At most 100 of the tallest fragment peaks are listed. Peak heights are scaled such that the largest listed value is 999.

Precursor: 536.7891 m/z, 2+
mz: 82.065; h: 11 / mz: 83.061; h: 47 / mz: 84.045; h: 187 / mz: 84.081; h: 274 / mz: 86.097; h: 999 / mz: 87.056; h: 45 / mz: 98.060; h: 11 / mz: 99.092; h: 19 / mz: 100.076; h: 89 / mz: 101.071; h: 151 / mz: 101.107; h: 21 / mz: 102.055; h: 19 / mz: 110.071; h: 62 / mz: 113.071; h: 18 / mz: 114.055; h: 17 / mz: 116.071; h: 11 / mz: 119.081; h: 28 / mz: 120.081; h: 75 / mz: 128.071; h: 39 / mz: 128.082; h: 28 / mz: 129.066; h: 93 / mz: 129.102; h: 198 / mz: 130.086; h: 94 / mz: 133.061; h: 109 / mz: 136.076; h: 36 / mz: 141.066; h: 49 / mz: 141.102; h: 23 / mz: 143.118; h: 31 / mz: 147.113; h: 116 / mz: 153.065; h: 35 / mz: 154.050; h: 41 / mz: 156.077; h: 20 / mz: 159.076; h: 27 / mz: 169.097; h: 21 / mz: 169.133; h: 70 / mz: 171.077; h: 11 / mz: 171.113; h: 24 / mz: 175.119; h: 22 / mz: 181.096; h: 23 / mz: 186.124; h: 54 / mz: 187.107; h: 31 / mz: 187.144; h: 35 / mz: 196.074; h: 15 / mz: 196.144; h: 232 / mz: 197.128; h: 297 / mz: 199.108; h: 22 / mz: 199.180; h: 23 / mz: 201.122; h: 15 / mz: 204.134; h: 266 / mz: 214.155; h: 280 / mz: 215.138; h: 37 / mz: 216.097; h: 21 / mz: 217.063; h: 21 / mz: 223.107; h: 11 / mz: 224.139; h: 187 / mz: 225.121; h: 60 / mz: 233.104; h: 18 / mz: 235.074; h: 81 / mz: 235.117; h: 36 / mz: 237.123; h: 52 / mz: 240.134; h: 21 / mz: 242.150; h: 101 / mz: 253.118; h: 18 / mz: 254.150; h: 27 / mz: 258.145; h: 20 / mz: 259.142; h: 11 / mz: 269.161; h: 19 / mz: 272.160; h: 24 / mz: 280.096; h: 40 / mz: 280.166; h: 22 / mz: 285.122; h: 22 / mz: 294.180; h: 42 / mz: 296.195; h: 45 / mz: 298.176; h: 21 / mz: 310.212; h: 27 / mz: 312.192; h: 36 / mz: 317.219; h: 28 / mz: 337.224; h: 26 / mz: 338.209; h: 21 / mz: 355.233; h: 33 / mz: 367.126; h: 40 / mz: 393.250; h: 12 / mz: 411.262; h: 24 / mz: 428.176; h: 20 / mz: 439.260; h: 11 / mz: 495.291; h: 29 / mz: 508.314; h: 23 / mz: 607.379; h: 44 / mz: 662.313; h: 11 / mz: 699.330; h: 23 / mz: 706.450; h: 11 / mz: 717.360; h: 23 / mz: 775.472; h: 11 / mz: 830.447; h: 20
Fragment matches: y1 +N = 133.061; y2 +M(ox) = 280.096; y3 +S = 367.126; y6 +PVV = 662.313; b2 +VP = 197.128; b3 +T = 298.176; b4 +L = 411.262; b5 +P = 508.314; b6 +V = 607.379; b7 +V = 706.450; y2-CH4SO = 216.097; b3-H2O = 280.166; b4-H2O = 393.250; b8-H2O = 775.472; a2 = 169.133; internal PTL-H2O = 294.180; internal PVV = 296.195; internal LPV = 310.212; internal PTL = 312.192; imm L/I = 86.097; imm N = 87.056
Top candidate: VPTLPVVSM(ox)N
How sure: highly likely
PTMs: oxidation on M9; Formula: C47H81N11O15S; Share of listed intensity explained: 33%; Backbone bonds with an ion: 8 of 9; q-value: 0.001; From protein: Cathepsin D (CTSD, A0A674HIU5); Precursor neutral mass: 1071.564 Da; Peptide ends: one end was not made by the enzyme; Residues the ladder does not order: V1-P2

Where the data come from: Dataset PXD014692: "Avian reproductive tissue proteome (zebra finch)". Organism(s): Taeniopygia guttata. The peptides come from proteins digested with trypsin. Spectra were acquired by HCD fragmentation; the instrument was Q Exactive.